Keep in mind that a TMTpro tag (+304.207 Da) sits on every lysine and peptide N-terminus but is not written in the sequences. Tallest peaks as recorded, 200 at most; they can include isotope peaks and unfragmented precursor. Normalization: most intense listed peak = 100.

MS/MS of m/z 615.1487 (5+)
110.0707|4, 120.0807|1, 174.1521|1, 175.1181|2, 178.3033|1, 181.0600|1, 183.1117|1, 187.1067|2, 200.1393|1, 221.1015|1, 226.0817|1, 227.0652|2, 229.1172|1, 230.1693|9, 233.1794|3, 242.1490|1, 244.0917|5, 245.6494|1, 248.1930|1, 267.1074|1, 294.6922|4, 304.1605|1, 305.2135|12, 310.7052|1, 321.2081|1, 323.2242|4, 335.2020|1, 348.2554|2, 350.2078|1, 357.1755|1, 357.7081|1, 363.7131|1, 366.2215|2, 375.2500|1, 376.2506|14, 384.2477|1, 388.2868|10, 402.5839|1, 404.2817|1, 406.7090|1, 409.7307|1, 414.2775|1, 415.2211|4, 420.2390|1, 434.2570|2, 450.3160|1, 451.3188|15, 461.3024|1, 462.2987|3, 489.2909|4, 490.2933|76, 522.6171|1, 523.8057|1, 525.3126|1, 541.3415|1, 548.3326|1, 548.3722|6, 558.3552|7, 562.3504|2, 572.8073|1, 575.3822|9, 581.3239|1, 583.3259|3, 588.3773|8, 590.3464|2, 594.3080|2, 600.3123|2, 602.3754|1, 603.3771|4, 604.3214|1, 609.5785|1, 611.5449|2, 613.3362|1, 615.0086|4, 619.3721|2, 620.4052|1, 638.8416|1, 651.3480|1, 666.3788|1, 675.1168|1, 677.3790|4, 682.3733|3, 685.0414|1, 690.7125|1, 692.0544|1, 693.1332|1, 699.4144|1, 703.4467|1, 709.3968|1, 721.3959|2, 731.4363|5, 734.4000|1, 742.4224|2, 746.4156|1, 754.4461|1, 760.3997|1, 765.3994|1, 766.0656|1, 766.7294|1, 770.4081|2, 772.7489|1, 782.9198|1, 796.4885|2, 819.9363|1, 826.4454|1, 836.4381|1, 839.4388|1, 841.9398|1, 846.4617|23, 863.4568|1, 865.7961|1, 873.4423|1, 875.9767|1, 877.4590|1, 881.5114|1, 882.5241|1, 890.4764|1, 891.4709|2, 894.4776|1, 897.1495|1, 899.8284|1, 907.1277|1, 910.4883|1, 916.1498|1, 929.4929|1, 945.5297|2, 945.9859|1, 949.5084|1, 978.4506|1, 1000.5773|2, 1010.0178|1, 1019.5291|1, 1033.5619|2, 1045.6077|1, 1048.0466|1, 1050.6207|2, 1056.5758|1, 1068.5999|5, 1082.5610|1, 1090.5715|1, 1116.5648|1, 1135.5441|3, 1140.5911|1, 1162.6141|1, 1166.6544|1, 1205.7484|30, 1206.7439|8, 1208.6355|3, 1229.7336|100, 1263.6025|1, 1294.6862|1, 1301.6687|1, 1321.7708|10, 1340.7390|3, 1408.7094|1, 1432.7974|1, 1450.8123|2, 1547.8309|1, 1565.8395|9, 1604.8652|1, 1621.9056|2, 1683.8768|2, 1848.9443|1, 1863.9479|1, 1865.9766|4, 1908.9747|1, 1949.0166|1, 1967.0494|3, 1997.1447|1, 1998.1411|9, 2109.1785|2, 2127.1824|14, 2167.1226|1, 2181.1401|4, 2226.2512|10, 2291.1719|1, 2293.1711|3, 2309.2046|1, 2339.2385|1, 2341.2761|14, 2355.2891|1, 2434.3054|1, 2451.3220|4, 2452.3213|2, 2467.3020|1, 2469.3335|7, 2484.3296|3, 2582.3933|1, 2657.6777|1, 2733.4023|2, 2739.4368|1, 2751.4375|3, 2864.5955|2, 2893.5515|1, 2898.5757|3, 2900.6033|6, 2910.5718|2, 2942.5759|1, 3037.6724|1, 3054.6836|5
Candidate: ANIQDVEKDEDGKEHK
ID confidence: 99%
Chemical formula: C108[13C]28H223N27[15N]8O43
Calculated mass: 3070.7041 Da
Bonds covered: 14 of 15
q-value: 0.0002
Organism: Mus musculus
Observed mass: 3070.707 Da
Residues whose order the peaks leave open: G12-K13
Marked peaks: 451.3188 y1; 588.3773 y2; 294.6922 y2^2; 1321.7708 y6; 1450.8123 y7; 1565.8395 y8; 522.6171 y8^3; 1998.1411 y9; 2127.1824 y10; 2226.2512 y11; 2341.2761 y12; 2469.3335 y13; 376.2506 b1; 490.2933 b2; 603.3771 b3; 731.4363 b4; 846.4617 b5; 945.5297 b6; 1621.9056 b9; 875.9767 b10^2; 1865.9766 b11; 2355.2891 b13; 2484.3296 b14; 699.4144 y3-18; 350.2078 y3-18^2; 1432.7974 y7-18; 1547.8309 y8-18; 2109.1785 y10-18; 2451.3220 y13-18; 1604.8652 b9-17; 1848.9443 b11-17; 2467.3020 b14-17; 348.2554 a1; 462.2987 a2; 575.3822 a3; 611.5449 prec-18^5; 229.1172 VE internal; 242.1490 IQ internal; 244.0917 QD internal; 267.1074 EH internal; 357.1755 IQD internal; 548.3326 KD internal; 562.3504 EK internal; 619.3721 GKE internal; 677.3790 EKD internal; 734.4000 EDGK internal; 110.0707 immonium H; 305.2135 whole tag; 2452.3213 y13-18 M+1

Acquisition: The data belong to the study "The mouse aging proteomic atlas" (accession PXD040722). organism=Mus musculus. Sample details: strain: C57BL/6J; genotype: wild type; mixed in run: ages 6, 15, 24 and 30 months. The peptides come from proteins digested with trypsin. The instrument in this experiment was Orbitrap Fusion Lumos.